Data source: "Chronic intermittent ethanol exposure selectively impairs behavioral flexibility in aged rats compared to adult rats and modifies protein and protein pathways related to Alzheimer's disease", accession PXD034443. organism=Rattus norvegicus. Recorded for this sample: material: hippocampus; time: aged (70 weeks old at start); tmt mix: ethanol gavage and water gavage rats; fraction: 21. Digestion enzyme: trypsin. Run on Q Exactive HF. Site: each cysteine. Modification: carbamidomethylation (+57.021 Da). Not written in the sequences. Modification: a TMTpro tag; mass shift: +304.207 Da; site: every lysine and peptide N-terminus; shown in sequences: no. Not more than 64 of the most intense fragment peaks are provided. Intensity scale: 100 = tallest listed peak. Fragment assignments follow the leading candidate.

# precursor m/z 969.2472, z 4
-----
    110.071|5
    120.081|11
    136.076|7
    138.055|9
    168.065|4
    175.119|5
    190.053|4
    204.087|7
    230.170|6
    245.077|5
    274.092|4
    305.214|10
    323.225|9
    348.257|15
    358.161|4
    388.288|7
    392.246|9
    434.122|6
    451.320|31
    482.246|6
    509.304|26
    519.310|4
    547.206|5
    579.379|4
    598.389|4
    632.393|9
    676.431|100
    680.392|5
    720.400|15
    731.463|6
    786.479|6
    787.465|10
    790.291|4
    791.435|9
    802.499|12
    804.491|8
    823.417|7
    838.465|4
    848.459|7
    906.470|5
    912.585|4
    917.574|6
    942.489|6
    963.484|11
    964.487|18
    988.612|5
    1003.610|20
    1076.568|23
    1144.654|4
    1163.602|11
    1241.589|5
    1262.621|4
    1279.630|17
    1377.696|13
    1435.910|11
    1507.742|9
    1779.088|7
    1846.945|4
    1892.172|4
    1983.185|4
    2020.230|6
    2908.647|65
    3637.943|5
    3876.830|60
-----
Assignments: y1 +K = 451.320 | y2 +Q = 579.379 | y3 +P = 676.431 | y4 +Q = 804.491 | y5 +L = 917.574 | y6 +A = 988.612 | b2 +GF = 509.304 | b4 +PN = 720.400 | b5 +A = 791.435 | b6 +G = 848.459 | b7 +D = 963.484 | b8 +L = 1076.568 | b9 +S = 1163.602 | b11 +DV = 1377.696 | y4-18 = 786.479 | y4-17 = 787.465 | imm(F) = 120.081 | intact tag = 305.214
Proposed sequence: GFPNAGDLSDVEFDASLSNASGTESLALQPQK
Estimated probability: 0.90
Mods: only the fixed ones | Molecular formula: C156[13C]14H267N39[15N]4O59 | Calculated mass: 3872.9565 Da | Intensity explained: 42% | Bond coverage: 14 of 31 | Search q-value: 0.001 | Protein: Phosphatidylinositol-3,5-bisphosphate 3-phosphatase MTMR3 (Mtmr3, Q5PQT2) | Location: 276-307 | Taxon: Rattus norvegicus | Measured neutral mass: 3872.960 Da | Order not shown by the fragments: G1-F2, P3-N4, D10-V11, E12-L26